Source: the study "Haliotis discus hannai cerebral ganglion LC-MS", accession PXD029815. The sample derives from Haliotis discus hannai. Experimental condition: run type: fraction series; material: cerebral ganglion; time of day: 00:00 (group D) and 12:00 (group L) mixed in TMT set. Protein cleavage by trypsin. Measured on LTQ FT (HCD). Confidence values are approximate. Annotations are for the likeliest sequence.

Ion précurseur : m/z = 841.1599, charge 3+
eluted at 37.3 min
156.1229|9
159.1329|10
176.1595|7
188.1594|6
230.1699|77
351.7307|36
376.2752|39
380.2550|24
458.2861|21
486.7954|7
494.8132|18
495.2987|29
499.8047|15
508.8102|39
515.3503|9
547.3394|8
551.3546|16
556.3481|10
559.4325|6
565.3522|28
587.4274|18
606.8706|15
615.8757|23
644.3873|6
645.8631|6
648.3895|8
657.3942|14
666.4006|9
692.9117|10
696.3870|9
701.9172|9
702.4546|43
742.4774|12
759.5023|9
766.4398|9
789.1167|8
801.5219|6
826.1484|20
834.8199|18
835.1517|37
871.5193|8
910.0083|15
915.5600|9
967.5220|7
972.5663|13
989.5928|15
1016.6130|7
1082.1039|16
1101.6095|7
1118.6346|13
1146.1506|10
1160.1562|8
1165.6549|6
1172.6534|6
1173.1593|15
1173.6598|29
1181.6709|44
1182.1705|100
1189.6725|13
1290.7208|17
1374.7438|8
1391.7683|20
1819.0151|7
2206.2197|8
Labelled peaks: 376.2752 (y_1+ +K[+229.1629]), 759.5023 (y_4+ +NLR), 380.2550 (y_4++), 989.5928 (y_6+ +TE), 495.2987 (y_6++), 1118.6346 (y_7+ +E), 1189.6725 (y_8+ +A), 1290.7208 (y_9+ +T), 645.8631 (y_9++), 1391.7683 (y_10+ +T), 696.3870 (y_10++), 1819.0151 (y_14+), 910.0083 (y_14++), 967.5220 (y_15++ +D), 587.4274 (b_1+ +[+229.1629]-K[+229.1629]), 702.4546 (b_2+ +D), 351.7307 (b_2++), 801.5219 (b_3+ +V), 915.5600 (b_4+ +N), 458.2861 (b_4++), 1016.6130 (b_5+ +T), 508.8102 (b_5++), 565.3522 (b_6++ +L), 615.8757 (b_7++ +T), 666.4006 (b_8++ +T), 701.9172 (b_9++ +A), 766.4398 (b_10++ +E), 515.3503 (y_2-NH3+), 742.4774 (y_4-NH3+), 871.5193 (y_5-NH3+), 972.5663 (y_6-NH3+), 1101.6095 (y_7-NH3+), 1172.6534 (y_8-NH3+), 1374.7438 (y_10-NH3+), 499.8047 (b_5-H2O++), 556.3481 (b_6-H2O++), 606.8706 (b_7-H2O++), 657.3942 (b_8-H2O++), 692.9117 (b_9-H2O++), 559.4325 (a_1+), 834.8199 (precursor-H2O+++), 835.1517 (precursor-NH3+++), 230.1699 (whole tag), 1173.6598 (y_8-NH3+ isotope)
ID: [+229.1629]-K[+229.1629]DVNTLTTAETENLRK[+229.1629] selected as M+1
Match probability: 0.99
Other possibilities: none
Modifications: a TMT 6/10/11-plex tag on the N-terminus, a TMT 6/10/11-plex tag on K1 and a TMT 6/10/11-plex tag on K16 | Formula: C100[13C]12H193N26[15N]3O35 | Theoretical neutral mass: 2519.4528 Da | Bonds covered: 12 of 15 | Measured neutral mass: 2520.458 Da (M+1 peak)